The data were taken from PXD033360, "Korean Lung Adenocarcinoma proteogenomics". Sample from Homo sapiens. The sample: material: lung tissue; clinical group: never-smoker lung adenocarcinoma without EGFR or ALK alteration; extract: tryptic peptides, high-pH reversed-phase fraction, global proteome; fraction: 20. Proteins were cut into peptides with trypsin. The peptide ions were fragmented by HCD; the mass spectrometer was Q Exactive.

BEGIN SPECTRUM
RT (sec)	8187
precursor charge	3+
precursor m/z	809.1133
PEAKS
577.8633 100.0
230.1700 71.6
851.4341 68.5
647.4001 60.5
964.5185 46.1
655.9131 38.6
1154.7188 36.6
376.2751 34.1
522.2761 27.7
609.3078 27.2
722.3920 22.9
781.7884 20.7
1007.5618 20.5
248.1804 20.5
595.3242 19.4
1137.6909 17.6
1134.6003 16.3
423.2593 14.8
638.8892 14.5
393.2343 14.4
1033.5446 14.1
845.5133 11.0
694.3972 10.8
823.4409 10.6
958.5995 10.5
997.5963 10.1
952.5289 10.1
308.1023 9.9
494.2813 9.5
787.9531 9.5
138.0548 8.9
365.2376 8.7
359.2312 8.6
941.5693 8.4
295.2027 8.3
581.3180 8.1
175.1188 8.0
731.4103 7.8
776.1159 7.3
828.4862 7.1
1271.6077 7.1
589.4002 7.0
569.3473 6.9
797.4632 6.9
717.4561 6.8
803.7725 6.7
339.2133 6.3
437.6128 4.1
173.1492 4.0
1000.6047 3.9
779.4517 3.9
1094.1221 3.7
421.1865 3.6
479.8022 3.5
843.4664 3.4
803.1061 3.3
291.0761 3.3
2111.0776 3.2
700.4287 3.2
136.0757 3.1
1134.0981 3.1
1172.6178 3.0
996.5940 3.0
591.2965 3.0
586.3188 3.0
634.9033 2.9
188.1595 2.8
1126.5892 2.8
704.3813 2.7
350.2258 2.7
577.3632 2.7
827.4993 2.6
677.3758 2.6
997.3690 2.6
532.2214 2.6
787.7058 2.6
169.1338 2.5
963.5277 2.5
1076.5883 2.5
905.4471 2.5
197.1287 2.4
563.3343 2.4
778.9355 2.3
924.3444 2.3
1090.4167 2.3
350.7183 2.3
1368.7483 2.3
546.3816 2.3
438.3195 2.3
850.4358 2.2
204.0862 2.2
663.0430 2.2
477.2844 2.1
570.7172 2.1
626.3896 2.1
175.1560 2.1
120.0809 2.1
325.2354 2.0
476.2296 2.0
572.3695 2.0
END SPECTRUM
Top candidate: [TMT6plex]-YESLELC[Trioxidation]RPVLQQGRK[TMT6plex]
Conf.: probable, 90%
Alternatives: none in contention
Modified residues: a TMT 6/10/11-plex tag on the N-terminus, trioxidation on C7 and a TMT 6/10/11-plex tag on K16; Error: -0.8 ppm; Cleavages seen: 13 of 15; Taxon: Homo sapiens; Measured neutral mass: 2424.318 Da; Residues whose order the peaks leave open: P9-V10, G14-R15
Peak identities:
  136.0757 imm. Y
  169.1338 int PV-CO
  197.1287 int PV
  230.1700 whole tag
  295.2027 y3++
  308.1023 int C[Trioxidation]R
  350.7183 y4-NH3++
  359.2312 y4++
  365.2376 a1+
  376.2751 y1+
  393.2343 b1+
  421.1865 int LC[Trioxidation]R
  423.2593 y5++
  479.8022 y6++
  494.2813 a2+
  522.2761 b2+
  569.3473 y8-NH3++
  572.3695 y3-NH3+
  577.8633 y8++
  581.3180 a3+
  589.4002 y3+
  591.2965 b3-H2O+
  609.3078 b3+
  647.4001 y9-NH3++
  655.9131 y9++
  694.3972 a4+
  700.4287 y4-NH3+
  704.3813 b4-H2O+
  717.4561 y4+
  722.3920 b4+
  731.4103 y10++
  787.9531 y11++
  803.1061 precursor-H2O+++
  823.4409 a5+
  828.4862 y5-NH3+
  843.4664 y12-H2O++
  845.5133 y5+
  851.4341 b5+
  941.5693 y6-NH3+
  952.5289 y14++
  958.5995 y6+
  964.5185 b6+
  1137.6909 y8-NH3+
  1154.7188 y8+
  1271.6077 b8+